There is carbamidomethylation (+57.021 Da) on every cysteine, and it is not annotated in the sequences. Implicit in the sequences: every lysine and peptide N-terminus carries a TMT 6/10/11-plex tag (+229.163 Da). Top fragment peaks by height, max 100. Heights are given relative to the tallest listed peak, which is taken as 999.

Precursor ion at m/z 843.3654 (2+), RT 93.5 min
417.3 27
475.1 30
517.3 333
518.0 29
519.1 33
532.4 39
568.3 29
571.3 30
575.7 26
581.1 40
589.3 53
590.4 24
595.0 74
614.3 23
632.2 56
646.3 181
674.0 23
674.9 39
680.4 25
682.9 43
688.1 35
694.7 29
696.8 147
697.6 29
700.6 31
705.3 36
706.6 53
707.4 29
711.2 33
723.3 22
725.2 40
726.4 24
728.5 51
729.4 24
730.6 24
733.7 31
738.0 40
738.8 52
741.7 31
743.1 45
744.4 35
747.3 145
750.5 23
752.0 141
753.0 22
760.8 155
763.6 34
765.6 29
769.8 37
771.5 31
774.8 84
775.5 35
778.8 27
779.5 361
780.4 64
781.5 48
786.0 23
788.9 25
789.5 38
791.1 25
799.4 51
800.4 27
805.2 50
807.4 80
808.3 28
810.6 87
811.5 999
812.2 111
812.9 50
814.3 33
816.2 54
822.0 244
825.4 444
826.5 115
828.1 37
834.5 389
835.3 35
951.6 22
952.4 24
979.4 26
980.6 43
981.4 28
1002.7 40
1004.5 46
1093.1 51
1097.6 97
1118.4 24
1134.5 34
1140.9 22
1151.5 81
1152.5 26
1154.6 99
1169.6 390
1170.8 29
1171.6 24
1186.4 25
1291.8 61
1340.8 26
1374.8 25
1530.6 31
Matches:
#1 TADPCCYGHTQF - secure
Elemental formula: C69[13C]4H105N18[15N]O23S2; Matched intensity: 30%; Cleavages seen: 7 of 11; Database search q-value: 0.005; Peptide ends: one end was not made by the enzyme; Residues the ladder does not order: T1-D3, C5-Y7
Fragment matches: 532.4 (y4+), 589.3 (y5+), 1169.6 (y9+), 517.3 (b3+), 614.3 (b4+), 1097.6 (b7+), 1154.6 (b8+), 1291.8 (b9+), 646.3 (b9++), 696.8 (b10++), 760.8 (b11++), 1151.5 (y9-H2O+), 752.0 (b11-H2O++), 834.5 (prec-H2O++), 590.4 (y5+ iso1)

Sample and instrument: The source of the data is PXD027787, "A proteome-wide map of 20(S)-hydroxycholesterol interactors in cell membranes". organism=Mus musculus. Experimental condition: strain: NIH3T3; material: cell lysate; extract: biotinylated 20(S)-hydroxycholesterol probe pulldown; method: TMT10plex labelling, real-time search. The protease used was trypsin. Precursors were fragmented using CID. Fragment m/z values are accurate only to about 0.5.